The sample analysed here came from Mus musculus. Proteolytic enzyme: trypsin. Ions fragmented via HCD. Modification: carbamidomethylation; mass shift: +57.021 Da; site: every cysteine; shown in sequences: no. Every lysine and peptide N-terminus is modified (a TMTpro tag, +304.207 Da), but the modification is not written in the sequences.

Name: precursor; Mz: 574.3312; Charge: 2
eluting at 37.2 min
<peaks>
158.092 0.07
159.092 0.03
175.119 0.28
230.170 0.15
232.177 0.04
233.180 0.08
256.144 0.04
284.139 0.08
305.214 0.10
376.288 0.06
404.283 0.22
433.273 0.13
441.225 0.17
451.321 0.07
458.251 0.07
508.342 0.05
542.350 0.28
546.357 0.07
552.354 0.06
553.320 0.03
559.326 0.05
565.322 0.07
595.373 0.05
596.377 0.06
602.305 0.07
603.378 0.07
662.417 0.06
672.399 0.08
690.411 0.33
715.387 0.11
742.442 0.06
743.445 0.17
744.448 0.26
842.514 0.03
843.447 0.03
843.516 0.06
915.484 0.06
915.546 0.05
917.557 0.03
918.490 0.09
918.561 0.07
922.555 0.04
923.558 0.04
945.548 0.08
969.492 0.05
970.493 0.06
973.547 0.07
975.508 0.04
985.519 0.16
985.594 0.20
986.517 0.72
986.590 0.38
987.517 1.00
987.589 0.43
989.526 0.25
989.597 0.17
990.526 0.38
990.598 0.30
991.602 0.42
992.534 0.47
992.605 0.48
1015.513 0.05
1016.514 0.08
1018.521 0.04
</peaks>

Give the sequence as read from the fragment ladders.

With m/z 574.3312 and charge 2+, the precursor has a neutral mass of 1146.648 Da.

We read the y series from the C-terminus, starting from water plus a proton (19.018):
y1 175.119: +156.101 = R
y3 458.251: +283.132 = tentatively P + W, order unknown
y5 602.305: +144.054 = tentatively G + S, order unknown
y6 715.387: +113.082 = L/I
Beyond the last y ion, up to the whole peptide (MH+): 432.27 = Q with the terminal +304.21

In the b series, reading runs from the N-terminus and begins at a proton (1.007):
b1 433.273: +432.266 = Q with the terminal +304.21
b2 546.357: +113.084 = L/I
b3 603.378: +57.021 = G
b4 690.411: +87.033 = S
b6 973.547: +283.136 = tentatively P + W, order unknown
The last b ion falls 156.10 short of MH+ minus water, which corresponds to R

Sequence with mass gaps: QLGS[283.136 Da]R. I and L are not distinguished.

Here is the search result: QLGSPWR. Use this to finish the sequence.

PW weighs 283.132, for the gap of 283.136.
The whole peptide comes to 1146.647 Da, against 1146.648 measured.

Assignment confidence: 90%
Interpreted peaks: {"690.41": "b(4)", "175.12": "y(1)", "441.23": "y(3)-NH3", "433.27": "b(1)", "715.39": "y(6)", "305.21": "intact tag", "672.40": "b(4)-H2O", "945.55": "a(6)", "458.25": "y(3)", "603.38": "b(3)", "158.09": "y(1)-NH3", "602.31": "y(5)", "565.32": "parent-H2O^2", "973.55": "b(6)", "546.36": "b(2)", "662.42": "a(4)", "159.09": "W immonium"}